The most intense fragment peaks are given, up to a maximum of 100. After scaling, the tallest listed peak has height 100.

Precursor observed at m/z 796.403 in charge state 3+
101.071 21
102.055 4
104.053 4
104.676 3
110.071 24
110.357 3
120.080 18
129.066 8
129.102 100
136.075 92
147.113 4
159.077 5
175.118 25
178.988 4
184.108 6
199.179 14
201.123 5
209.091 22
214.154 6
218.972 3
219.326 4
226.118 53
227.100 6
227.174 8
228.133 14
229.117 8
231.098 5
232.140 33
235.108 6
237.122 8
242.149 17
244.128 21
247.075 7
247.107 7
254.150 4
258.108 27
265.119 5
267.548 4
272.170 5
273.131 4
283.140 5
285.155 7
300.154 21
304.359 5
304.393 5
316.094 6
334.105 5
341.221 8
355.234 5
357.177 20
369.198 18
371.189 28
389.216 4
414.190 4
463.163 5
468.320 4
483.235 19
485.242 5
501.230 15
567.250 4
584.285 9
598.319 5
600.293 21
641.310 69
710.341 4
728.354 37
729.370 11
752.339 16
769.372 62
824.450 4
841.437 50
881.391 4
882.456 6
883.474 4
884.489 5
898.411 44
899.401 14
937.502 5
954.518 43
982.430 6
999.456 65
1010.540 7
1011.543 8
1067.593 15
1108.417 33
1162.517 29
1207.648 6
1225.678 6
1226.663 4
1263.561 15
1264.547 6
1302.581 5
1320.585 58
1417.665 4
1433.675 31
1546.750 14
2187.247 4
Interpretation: DKGAEVQILLGTYTEQGTNHGR
Confidence: confident
Theoretical neutral mass: 2386.1877 Da | Share of listed intensity explained: 74% | From protein: Uncharacterized protein (PCOR1329_LOCUS74519, A0ABN9XD92) | Location: 66-87
Peak identities:
101.071 Q immonium
102.055 E immonium
110.071 H immonium
129.066 internal GA
136.075 Y immonium
159.077 internal GT
175.118 y1
199.179 internal IL-CO
201.123 internal EV-CO
214.154 internal QI-CO
226.118 b2-H2O
227.100 b2-NH3
227.174 internal IL
228.133 internal VQ
229.117 internal EV
231.098 internal TE
232.140 y2
237.122 internal TY-CO
242.149 internal QI
244.128 b2
247.107 internal TY-H2O
258.108 internal EQ
265.119 internal TY
283.140 b3-H2O
300.154 internal AEV
355.234 internal QIL
357.177 internal EVQ
369.198 y3
483.235 y4
501.230 b5
567.250 y5-NH3
584.285 y5
600.293 b6
641.310 y6
710.341 b7-H2O
728.354 b7
752.339 y7-NH3
769.372 y7
841.437 b8
881.391 y8-NH3
898.411 y8
937.502 b9-NH3
954.518 b9
982.430 y9-NH3
999.456 y9
1067.593 b10
1162.517 y10
1207.648 b12-H2O
1225.678 b12
1263.561 y11
1302.581 y12-H2O
1320.585 y12
1433.675 y13
1546.750 y14

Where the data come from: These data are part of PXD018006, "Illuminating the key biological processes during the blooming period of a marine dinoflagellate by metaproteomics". The sample was taken from Prorocentrum donghaiense. Sample details: material: cells (field phytoplankton); setting: coastal sea, dinoflagellate bloom area; extract: tryptic peptides, high-pH reversed-phase fraction. Protein cleavage by trypsin. Peptides were fragmented with HCD and the spectra were recorded on Q Exactive HF.